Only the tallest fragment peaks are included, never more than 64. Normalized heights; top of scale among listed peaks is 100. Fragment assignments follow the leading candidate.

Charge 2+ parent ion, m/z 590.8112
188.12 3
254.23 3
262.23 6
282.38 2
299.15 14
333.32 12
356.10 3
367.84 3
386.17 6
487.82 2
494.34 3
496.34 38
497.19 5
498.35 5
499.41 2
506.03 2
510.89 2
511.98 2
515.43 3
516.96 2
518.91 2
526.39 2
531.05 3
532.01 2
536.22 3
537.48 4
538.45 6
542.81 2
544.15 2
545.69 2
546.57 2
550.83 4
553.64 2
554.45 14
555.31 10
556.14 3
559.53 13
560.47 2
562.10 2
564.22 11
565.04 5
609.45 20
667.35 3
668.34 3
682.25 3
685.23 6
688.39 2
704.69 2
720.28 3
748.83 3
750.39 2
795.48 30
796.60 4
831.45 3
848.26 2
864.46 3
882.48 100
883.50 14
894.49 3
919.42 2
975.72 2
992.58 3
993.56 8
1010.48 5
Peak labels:
262.23: y2+
333.32: y3+
496.34: y4+
609.45: y5+
795.48: y6+
882.48: y7+
1010.48: y8+
299.15: b2+
386.17: b3+
864.46: y7-H2O+
992.58: y8-H2O+
993.56: y8-NH3+
554.45: b4-H2O+
667.35: b5-H2O+
668.34: b5-NH3+
831.45: b6-NH3+
497.19: y4+ isotope
796.60: y6+ isotope
883.50: y7+ isotope
Assignment: (+57.02)-LQSWLYASR
Probability correct: 80%
Other candidates: none

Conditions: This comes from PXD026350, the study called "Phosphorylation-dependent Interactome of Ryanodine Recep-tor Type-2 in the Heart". The sample under study is from Mus musculus. Conditions of this sample: material: heart ventricle lysate; treatment: no antibody (beads only). The digestion used trypsin. Acquisition details: instrument LTQ Orbitrap Discovery, fragmentation CID. MS2 resolution: low (0.5 m/z tolerance).